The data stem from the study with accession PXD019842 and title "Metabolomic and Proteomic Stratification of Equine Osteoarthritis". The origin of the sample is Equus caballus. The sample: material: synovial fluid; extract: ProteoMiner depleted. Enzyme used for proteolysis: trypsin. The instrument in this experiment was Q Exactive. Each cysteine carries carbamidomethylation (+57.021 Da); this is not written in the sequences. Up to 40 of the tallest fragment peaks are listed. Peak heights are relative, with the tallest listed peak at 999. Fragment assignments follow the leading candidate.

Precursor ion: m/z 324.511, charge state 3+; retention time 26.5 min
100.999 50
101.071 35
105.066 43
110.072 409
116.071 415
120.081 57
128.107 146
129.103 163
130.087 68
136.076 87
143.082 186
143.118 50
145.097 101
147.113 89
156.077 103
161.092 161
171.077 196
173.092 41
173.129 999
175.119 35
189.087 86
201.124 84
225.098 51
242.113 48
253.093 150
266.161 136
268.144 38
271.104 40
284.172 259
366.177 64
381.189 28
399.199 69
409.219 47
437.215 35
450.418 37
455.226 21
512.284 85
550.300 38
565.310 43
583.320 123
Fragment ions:
- y(1) +K, 147.11
- y(2) +H, 284.17
- y(3) +D, 399.20
- y(4) +L, 512.28
- y(5) +A, 583.32
- b(2) +SI, 201.12
- y(1)-H2O, 129.10
- y(1)-NH3, 130.09
- y(2)-H2O, 266.16
- y(3)-H2O, 381.19
- y(5)-H2O, 565.31
- a(2), 173.13
- int(TA-CO), 145.10
- int(ST-CO), 161.09
- int(ST-H2O), 171.08
- int(TA), 173.09
- int(ST), 189.09
- int(DH-CO), 225.10
- int(DH), 253.09
- int(LDH), 366.18
- int(ALDH), 437.22
- immonium H, 110.07
Proposed peptides:
* SISTALDHK (99%)
Theoretical neutral mass: 970.5084 Da
From protein: Apolipoprotein B (APOB, A0A3Q2HRX3)
Residues: 1953-1961
Precursor neutral mass: 970.511 Da